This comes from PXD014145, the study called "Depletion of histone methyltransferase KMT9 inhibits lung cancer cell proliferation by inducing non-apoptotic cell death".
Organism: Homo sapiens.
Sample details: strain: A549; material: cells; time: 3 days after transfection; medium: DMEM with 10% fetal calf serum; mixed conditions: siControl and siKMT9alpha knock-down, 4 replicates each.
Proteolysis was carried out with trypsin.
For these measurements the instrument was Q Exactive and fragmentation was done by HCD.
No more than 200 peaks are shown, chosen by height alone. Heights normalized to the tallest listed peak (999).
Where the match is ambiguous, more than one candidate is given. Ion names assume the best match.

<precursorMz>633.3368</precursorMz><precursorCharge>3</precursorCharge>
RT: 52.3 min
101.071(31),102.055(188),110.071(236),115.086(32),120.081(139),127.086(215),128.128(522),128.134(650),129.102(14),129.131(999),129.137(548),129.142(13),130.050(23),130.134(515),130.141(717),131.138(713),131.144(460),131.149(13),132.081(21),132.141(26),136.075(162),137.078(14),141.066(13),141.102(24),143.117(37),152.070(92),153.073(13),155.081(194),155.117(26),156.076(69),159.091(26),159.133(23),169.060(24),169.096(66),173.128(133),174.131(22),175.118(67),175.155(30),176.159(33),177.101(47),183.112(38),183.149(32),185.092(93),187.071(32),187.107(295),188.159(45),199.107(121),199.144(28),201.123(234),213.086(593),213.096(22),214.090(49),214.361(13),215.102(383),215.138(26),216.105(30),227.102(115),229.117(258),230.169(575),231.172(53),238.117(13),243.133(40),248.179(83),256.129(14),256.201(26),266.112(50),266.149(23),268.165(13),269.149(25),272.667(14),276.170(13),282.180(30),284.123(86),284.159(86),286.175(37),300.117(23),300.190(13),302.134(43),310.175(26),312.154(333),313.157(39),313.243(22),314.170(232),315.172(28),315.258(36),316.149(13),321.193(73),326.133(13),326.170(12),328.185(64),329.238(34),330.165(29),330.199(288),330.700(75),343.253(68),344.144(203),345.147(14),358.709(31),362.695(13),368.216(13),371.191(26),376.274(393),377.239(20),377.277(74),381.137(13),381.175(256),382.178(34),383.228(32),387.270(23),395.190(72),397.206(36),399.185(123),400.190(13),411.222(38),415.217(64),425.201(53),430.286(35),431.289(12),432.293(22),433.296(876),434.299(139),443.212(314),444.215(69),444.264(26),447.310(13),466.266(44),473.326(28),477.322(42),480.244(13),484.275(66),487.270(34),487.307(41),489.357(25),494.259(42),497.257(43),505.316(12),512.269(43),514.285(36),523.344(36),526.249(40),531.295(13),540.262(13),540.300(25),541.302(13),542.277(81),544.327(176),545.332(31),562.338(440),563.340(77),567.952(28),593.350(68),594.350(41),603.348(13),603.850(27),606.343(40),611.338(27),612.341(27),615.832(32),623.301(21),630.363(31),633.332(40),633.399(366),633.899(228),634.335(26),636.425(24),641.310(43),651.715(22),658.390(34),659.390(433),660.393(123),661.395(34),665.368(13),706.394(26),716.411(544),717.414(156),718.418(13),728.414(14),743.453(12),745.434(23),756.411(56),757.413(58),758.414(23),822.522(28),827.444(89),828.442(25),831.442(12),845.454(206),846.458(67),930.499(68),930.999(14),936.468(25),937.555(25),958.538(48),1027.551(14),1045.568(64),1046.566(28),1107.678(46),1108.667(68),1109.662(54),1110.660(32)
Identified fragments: y1 at 376.274 | y2 at 433.296 | y3 at 562.338 | y4 at 659.390 | y4++ at 330.199 | y5 at 716.411 | y5++ at 358.709 | y6 at 845.454 | y7 at 958.538 | y8 at 1045.568 | b2 at 215.102 | b3 at 314.170 | b4 at 443.212 | b5 at 542.277 | y3-H2O at 544.327 | y3-H2O++ at 272.667 | y4-H2O++ at 321.193 | y6-H2O at 827.444 | y8-H2O at 1027.551 | y8-H2O++ at 514.285 | b4-H2O at 425.201 | a2 at 187.107 | a3 at 286.175 | a4 at 415.217 | precursor+++ at 633.332 | GP-CO internal at 127.086 | GP internal at 155.081 | EG-H2O internal at 169.060 | SL-CO internal at 173.128 | SL-H2O internal at 183.112 | PD-CO internal at 185.092 | EG internal at 187.071 | PE-CO internal at 199.107 | SL internal at 201.123 | PD internal at 213.086 | LE-CO internal at 215.138 | PE internal at 227.102 | VE internal at 229.117 | LE internal at 243.133 | EGP-H2O internal at 266.112 | VSL-H2O internal at 282.180 | EGP internal at 284.123 | VSL internal at 300.190 | DVS internal at 302.134 | VEV-H2O internal at 310.175 | VPD internal at 312.154 | DVE-H2O internal at 326.133 | EVP internal at 326.170 | VEV internal at 328.185 | SLE internal at 330.165 | DVE internal at 344.144 | LEGP internal at 397.206 | PDVS internal at 399.185 | VPDV internal at 411.222 | PDVSL internal at 512.269 | PDVSLE internal at 641.310 | imm. E at 102.055 | tag ion at 230.169 | reporter at 128.128 | reporter at 128.134 | reporter at 129.131 | reporter at 129.137 | reporter at 129.142 | reporter at 130.134 | reporter at 130.141 | reporter at 131.138 | reporter at 131.144 | reporter at 131.149 | SL-CO internal isotope at 174.131 | PD internal isotope at 214.090 | b2 isotope at 216.105 | tag ion isotope at 231.172 | VPD internal isotope at 313.157 | b3 isotope at 315.172 | y4++ isotope at 330.700 | DVE internal isotope at 345.147 | y1 isotope at 377.277 | PDVS internal isotope at 400.190 | y2 isotope at 434.299 | b4 isotope at 444.215 | y3-H2O isotope at 545.332 | y3 isotope at 563.340 | y4 isotope at 660.393 | y4 2nd isotope at 661.395 | y5 isotope at 717.414 | y5 2nd isotope at 718.418 | y6-H2O isotope at 828.442 | y6 isotope at 846.458 | y8 isotope at 1046.566
Proposed peptide: VDVEVPDVSLEGPEGK(tmt)
Conf.: 0.99
Modifications: a TMT 6/10/11-plex tag on K16 | Molecular formula: C80[13C]4H137N18[15N]O30 | Precursor mass error: +0.1 ppm | Explained intensity: 77% | Cleavages seen: 12 of 15 | Protein: Neuroblast differentiation-associated protein AHNAK (AHNAK, Q09666) | Precursor neutral mass: 1896.989 Da | Residues the ladder does not order: V1-D2, P6-V8